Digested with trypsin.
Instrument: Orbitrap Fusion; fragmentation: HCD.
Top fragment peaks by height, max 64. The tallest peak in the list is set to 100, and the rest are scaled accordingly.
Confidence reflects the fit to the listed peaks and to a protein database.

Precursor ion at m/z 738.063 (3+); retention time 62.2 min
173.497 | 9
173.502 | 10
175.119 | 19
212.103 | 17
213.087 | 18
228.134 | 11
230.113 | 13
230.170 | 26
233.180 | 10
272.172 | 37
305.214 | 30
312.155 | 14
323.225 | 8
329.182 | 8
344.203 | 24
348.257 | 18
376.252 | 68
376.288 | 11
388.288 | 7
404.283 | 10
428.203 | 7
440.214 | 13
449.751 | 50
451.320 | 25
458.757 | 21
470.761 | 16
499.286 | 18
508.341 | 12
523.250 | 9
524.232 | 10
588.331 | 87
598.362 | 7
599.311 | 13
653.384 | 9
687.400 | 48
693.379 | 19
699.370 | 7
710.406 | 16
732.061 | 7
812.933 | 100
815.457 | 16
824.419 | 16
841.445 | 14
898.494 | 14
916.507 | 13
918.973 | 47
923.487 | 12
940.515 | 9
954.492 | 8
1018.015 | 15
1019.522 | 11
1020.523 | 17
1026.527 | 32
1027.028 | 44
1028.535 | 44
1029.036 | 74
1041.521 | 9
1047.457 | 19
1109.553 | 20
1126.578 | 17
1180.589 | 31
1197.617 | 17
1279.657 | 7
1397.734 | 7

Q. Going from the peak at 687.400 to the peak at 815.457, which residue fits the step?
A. Difference 128.057, in line with glutamine (Q) (residue mass 128.059).

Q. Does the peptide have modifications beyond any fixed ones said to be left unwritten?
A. Yes, the following: a TMTpro tag on the N-terminus.

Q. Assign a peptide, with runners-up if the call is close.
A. {"[TMTpro]-APDVQTVAGEVMGPQRPR": "secure"}

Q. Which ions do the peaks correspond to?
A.
  175.119 y1
  212.103 int QT-H2O
  213.087 int PD
  228.134 int VQ
  230.113 int QT
  272.172 y2
  305.214 tag ion
  312.155 int PDV
  329.182 int VQT
  348.257 a1
  376.252 b1
  440.214 int PDVQ
  470.761 y8(2+)
  588.331 b3
  599.311 y11(2+)
  653.384 y5
  687.400 b4
  693.379 y6-NH3
  699.370 y13(2+)
  710.406 y6
  732.061 precursor-H2O(3+)
  812.933 y15(2+)
  815.457 b5
  824.419 y7-NH3
  841.445 y7
  898.494 b6-H2O
  916.507 b6
  918.973 y17(2+)
  923.487 y8-NH3
  940.515 y8
  1109.553 y10-NH3
  1126.578 y10
  1180.589 y11-NH3
  1197.617 y11
  1279.657 y12-NH3
  1397.734 y13

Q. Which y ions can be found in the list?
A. y1, y2, y5, y6, y7, y8, y10, y11, y13, y15 and y17.

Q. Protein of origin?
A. WD repeat-containing protein 44 (Wdr44, Q9R037), residues 316 to 333.

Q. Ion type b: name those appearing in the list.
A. b1, b3, b4, b5 and b6.

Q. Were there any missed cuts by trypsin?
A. Zero missed sites.